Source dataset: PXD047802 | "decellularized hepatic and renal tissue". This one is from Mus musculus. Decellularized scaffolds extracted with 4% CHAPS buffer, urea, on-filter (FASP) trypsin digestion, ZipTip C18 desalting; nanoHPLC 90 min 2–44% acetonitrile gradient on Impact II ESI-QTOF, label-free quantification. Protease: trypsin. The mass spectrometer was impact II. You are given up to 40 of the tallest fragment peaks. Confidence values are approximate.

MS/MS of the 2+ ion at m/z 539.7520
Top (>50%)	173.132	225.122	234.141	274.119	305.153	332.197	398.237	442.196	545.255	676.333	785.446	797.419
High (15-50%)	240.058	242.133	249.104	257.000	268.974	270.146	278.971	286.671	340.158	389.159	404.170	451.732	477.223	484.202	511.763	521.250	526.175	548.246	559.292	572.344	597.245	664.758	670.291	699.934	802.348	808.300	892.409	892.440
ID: WTDWGTNAK [about even]
Observed mass: 1077.489 Da
Fragment ions:
y3 +NAK 332.197
y6 +WGT 676.333
y8 +TD 892.409